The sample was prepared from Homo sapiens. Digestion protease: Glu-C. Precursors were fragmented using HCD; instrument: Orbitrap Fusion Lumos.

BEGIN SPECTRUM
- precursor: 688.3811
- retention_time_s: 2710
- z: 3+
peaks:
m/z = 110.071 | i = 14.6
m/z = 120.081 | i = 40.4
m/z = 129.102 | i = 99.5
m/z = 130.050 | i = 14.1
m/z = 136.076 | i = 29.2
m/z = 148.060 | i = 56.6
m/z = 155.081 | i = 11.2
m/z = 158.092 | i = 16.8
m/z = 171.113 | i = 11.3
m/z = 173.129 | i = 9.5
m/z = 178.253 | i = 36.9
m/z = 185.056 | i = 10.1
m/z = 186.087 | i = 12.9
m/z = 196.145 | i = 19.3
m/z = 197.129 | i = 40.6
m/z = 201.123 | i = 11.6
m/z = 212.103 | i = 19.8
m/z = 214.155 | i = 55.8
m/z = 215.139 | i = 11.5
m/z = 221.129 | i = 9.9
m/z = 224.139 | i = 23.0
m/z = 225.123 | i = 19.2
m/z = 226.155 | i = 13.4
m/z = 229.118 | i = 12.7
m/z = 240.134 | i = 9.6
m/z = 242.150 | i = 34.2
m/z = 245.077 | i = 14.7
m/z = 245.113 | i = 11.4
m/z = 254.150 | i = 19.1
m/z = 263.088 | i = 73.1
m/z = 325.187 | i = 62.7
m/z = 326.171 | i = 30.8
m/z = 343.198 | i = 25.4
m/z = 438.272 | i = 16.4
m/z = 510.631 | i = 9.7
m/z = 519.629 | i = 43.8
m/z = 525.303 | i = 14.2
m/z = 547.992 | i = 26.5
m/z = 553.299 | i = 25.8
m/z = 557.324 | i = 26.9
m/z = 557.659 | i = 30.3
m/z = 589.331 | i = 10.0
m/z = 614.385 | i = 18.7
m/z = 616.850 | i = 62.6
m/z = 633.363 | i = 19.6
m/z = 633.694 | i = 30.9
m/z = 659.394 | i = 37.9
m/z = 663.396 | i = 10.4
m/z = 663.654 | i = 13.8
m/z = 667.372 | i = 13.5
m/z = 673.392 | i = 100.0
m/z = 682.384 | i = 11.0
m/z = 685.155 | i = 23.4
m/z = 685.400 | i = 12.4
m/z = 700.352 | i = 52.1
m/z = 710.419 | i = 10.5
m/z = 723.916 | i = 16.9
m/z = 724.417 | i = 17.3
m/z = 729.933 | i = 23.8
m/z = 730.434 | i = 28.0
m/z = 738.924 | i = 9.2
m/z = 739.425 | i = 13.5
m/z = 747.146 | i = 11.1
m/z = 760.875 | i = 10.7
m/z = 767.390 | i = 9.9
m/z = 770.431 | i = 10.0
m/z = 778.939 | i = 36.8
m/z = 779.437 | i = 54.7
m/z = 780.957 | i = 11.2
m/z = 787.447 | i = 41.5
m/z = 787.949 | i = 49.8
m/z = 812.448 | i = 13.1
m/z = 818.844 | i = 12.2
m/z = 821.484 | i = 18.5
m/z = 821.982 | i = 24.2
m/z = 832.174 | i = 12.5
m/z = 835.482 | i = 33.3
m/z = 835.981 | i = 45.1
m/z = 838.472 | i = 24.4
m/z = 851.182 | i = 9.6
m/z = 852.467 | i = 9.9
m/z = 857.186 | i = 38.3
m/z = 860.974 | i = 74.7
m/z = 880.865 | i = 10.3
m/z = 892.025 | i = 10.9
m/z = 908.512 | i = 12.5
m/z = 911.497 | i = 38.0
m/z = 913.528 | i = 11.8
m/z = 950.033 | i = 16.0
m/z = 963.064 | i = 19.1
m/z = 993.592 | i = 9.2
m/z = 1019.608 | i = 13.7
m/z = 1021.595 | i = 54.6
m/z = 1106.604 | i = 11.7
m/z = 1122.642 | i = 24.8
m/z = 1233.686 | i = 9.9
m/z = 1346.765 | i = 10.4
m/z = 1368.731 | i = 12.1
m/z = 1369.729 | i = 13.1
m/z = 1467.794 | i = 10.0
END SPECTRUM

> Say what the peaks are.
- 110.07: imm H
- 130.05: y1-H2O
- 136.08: imm Y
- 148.06: y1
- 155.08: int(PG)
- 197.13: int(LT-H2O)
- 201.12: int(LD-CO)
- 212.10: int(PN)
- 214.16: a2
- 215.14: int(LT)
- 224.14: b2-H2O
- 225.12: b2-NH3
- 229.12: int(LD)
- 242.15: b2
- 245.08: y2-H2O
- 254.15: int(PGV)
- 263.09: y2
- 325.19: b3-H2O
- 326.17: b3-NH3
- 343.20: b3
- 438.27: int(LPNL)
- 553.30: int(PNLLD)
- 557.32: b10++
- 616.85: b11-H2O++
- 673.39: b12-H2O++
- 700.35: y6
- 778.94: b14-H2O++
- 779.44: b14-NH3++
- 787.95: b14++
- 812.45: y14++
- 835.48: b15-H2O++
- 835.98: b15-NH3++
- 852.47: y15-NH3++
- 860.97: y15++
- 892.03: b16-H2O++
- 911.50: y16++
- 950.03: b17-NH3++
- 1106.60: y9
- 1233.69: b11-NH3
- 1346.77: b12-NH3
- 1368.73: y11
- 1369.73: y11 isotope
- 1467.79: y12

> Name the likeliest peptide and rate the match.
1) QLTPGVVYVRHLPNLLDE - 0.99